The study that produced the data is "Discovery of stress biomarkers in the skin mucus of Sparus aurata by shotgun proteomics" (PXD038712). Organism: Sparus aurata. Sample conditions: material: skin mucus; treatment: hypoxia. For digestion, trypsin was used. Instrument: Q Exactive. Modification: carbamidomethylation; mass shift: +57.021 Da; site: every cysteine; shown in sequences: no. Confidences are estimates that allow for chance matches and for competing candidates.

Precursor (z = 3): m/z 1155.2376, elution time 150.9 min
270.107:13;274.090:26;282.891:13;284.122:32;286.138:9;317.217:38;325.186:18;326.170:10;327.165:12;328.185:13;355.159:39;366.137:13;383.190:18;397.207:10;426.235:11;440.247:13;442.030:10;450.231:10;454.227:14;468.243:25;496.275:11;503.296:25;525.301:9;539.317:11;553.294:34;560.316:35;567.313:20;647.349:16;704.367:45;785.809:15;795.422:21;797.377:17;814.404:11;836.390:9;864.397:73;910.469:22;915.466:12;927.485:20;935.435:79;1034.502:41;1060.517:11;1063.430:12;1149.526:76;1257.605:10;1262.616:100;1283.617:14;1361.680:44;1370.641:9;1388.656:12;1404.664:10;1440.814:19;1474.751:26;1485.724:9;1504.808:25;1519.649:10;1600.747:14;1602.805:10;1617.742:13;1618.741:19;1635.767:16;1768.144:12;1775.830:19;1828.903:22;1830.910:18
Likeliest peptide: GPDLAVNFLSENFSGSPEGALVLDVACGSGWVAK
Confidence in the match: 99%
Competing matches: none
Formula: C154H235N39O50S | Theoretical neutral mass: 3462.6766 Da | Share of listed intensity explained: 74% | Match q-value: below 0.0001 | Protein's organism: Sparus aurata | Measured neutral mass: 3462.691 Da
Identified fragments: 270.107: b3 | 284.122: int. PEG | 286.138: int. DVA | 317.217: y3 | 326.170: int. PDL | 328.185: int. VLD | 355.159: int. PEGA | 383.190: b4 | 397.207: int. PDLA | 426.235: a5 | 454.227: b5 | 468.243: int. PEGAL | 496.275: int. PDLAV | 503.296: y4 | 525.301: a6 | 553.294: b6 | 560.316: y5 | 567.313: int. PEGALV | 647.349: y6 | 704.367: y7 | 797.377: b8-17 | 814.404: b8 | 864.397: y8 | 910.469: b9-17 | 927.485: b9 | 935.435: y9 | 1034.502: y10 | 1149.526: y11 | 1257.605: b12 | 1262.616: y12 | 1361.680: y13 | 1404.664: b13 | 1474.751: y14 | 1602.805: y16 | 1617.742: b16-18 | 1618.741: b16-17 | 1635.767: b16 | 1828.903: y18